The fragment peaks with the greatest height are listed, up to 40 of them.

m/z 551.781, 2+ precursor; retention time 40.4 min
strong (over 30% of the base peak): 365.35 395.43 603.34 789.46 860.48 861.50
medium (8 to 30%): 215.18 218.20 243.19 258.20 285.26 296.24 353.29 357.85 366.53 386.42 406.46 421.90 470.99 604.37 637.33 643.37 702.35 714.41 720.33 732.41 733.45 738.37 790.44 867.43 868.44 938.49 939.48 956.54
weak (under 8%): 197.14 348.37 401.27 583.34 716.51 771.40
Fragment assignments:
218.20,y2 +AK
365.35,y3 +F
603.34,y5 +TH
732.41,y6 +E
789.46,y7 +G
395.43,y7^2
860.48,y8 +A
243.19,b2 +EI
738.37,b7
956.54,b9 +FA
348.37,y3-NH3
714.41,y6-H2O
357.85,y6-H2O^2
771.40,y7-H2O
386.42,y7-H2O^2
421.90,y8-H2O^2
296.24,b3-H2O
353.29,b4-H2O
583.34,b6-H2O
720.33,b7-H2O
867.43,b8-H2O
938.49,b9-H2O
215.18,a2
366.53,y3+i
604.37,y5+i
733.45,y6+i
790.44,y7+i
861.50,y8+i
868.44,b8-H2O+i
939.48,b9-H2O+i
Putative peptide: EIAGETHFAK
Posterior probability: 0.99
Also possible: nothing close
Modifications: none
Molecular formula: C49H75N13O16
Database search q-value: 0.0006
Protein's organism: Bdellovibrio bacteriovorus
Order not shown by the fragments: E1-I2, T6-H7

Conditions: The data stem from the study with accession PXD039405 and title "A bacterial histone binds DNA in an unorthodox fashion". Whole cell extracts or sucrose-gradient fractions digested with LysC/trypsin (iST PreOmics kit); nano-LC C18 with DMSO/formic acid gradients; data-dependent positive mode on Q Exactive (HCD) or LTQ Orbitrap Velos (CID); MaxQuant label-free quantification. The sample: organism: Bdellovibrio bacteriovorus; material: cells; extract: sucrose gradient top fraction (soluble cytosolic proteins); method: LTQ Orbitrap Velos, CID, 120 min stepped gradient. Protein cleavage by trypsin. Which fragmentation method? CID. The fragment scans are low resolution (about ±0.5 m/z).